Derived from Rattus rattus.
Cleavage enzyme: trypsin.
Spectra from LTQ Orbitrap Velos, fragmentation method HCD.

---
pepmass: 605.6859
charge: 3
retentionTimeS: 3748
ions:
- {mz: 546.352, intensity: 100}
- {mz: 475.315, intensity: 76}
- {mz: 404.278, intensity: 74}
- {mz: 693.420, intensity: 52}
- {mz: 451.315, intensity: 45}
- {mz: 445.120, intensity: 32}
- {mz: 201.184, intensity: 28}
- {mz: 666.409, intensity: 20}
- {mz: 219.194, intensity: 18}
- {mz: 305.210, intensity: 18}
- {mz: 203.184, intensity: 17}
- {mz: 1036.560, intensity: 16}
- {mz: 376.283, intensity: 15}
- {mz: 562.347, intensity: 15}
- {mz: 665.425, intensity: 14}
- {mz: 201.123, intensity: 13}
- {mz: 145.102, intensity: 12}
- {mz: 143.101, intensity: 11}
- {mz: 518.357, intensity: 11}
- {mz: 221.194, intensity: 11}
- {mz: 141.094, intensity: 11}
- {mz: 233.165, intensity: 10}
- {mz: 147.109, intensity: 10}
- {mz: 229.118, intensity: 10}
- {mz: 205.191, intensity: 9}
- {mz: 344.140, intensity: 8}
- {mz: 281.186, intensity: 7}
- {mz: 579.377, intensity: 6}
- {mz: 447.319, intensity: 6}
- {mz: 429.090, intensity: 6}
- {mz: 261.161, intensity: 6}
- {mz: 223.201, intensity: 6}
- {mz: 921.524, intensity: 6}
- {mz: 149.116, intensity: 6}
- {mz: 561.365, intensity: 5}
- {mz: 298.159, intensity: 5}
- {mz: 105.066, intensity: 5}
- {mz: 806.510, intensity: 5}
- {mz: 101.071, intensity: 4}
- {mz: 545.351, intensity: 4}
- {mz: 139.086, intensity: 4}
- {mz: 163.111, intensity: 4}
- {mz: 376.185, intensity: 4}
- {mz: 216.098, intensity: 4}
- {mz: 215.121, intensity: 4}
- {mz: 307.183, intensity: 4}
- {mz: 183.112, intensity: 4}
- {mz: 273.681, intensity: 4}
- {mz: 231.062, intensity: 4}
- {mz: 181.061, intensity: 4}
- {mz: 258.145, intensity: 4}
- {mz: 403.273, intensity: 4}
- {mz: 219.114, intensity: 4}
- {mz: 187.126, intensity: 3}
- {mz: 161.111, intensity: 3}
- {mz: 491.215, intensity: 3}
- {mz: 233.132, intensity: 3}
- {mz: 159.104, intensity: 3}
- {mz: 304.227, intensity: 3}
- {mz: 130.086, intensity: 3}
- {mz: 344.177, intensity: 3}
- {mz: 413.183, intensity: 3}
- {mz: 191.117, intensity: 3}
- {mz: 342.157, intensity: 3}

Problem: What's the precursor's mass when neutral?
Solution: It is 1814.036 Da, since (m/z − 1.00728) × 3 gives that value.

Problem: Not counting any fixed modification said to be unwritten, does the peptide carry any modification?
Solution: Yes. Modification entry: an iTRAQ 8-plex tag on the N-terminus and an iTRAQ 8-plex tag on K11.

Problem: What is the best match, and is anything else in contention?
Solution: (+304.21)-VAAFLDDLSQK(+304.21), 0.99

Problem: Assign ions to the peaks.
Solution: y1 = 451.315 | y2 = 579.377 | y3 = 666.409 | b1 = 404.278 | b2 = 475.315 | b3 = 546.352 | b4 = 693.420 | b5 = 806.510 | b6 = 921.524 | b7 = 1036.560 | y2-H2O = 561.365 | y2-NH3 = 562.347 | a1 = 376.283 | a2 = 447.319 | a3 = 518.357 | a4 = 665.425 | internal LS-H2O = 183.112 | internal AF-CO = 191.117 | internal LS = 201.123 | internal SQ = 216.098 | internal AF = 219.114 | internal LD = 229.118 | internal DD = 231.062 | internal FL-CO = 233.165 | internal FL = 261.161 | internal LDD = 344.140 | internal FLD = 376.185 | internal FLDD = 491.215 | imm(Q) = 101.071 | intact tag = 305.210

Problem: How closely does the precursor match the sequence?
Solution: That is an error of -2.2 ppm, since the calculated m/z is 605.6873.

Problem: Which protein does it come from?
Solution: Neurolysin, mitochondrial (Nln, P42676, Rattus norvegicus), residues 315 to 325.

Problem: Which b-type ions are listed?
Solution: b1, b2, b3, b4, b5, b6 and b7.

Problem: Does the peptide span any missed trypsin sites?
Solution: No, none.